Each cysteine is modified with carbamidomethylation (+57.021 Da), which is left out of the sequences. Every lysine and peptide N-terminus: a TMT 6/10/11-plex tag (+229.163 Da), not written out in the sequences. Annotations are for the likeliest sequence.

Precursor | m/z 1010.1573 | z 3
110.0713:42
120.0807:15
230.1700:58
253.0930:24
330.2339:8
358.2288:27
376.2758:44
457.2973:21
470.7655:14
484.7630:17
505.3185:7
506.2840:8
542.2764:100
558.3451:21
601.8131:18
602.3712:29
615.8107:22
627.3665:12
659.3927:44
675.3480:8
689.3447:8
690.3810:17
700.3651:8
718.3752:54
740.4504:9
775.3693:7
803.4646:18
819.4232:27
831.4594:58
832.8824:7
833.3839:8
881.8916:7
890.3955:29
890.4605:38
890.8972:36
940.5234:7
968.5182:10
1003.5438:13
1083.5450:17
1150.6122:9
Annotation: {"y1 +K": 376.28, "y2 +E": 505.32, "y3 +P": 602.37, "y4 +G": 659.39, "y5 +C": 819.42, "y6 +A": 890.46, "y7 +I": 1003.54, "y8 +F": 1150.61, "b1 +Q": 358.23, "b2 +V": 457.30, "b3 +T": 558.35, "b4 +C": 718.38, "b5 +L": 831.46, "b6 +H": 968.52, "b6++": 484.76, "b7 +D": 1083.55, "b7++": 542.28, "b8++ +F": 615.81, "b9++ +F": 689.34, "b11++ +GD": 775.37, "b12++ +D": 832.88, "b13++ +D": 890.40, "b4-H2O": 700.37, "a1": 330.23, "a4": 690.38, "a5": 803.46, "a6": 940.52, "internal-HD": 253.09, "imm H": 110.07, "imm F": 120.08, "intact tag": 230.17, "b12++ M+1": 833.38, "b13++ M+1": 890.90}
First choice: QVTCLHDFFGDDDVFIACGPEK
Estimated probability: 0.99
PTMs: only the fixed ones; Theoretical neutral mass: 3027.4512 Da; Precursor error: -0.4 ppm; Cleavages seen: 20 of 21; Species: Mus musculus; Neutral mass: 3027.450 Da

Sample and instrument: The sample originates from Mus musculus. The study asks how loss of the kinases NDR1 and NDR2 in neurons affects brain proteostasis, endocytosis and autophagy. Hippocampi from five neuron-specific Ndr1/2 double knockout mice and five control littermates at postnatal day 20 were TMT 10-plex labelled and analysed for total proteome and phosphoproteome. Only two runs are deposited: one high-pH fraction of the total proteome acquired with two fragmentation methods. Hippocampus lysis, trypsin digestion, TMT 10-plex labelling, pooling, C18 cleanup, sequential TiO2/Fe-NTA phosphoenrichment (flow-through for total proteome), high-pH reversed-phase fractionation; DDA on Orbitrap Eclipse with HCD MS2 or SPS MS3. Recorded for this sample: strain: C57BL/6J background; material: hippocampus; time: postnatal day 20; extract: total proteome (phospho-enrichment flow-through), high-pH reversed-phase fraction; tmt mix: 5 control and 5 Ndr1/2 double knockout hippocampi; fraction: high-pH fraction 4. The proteins were cleaved with trypsin. Spectra were acquired by HCD fragmentation; the instrument was Orbitrap Eclipse.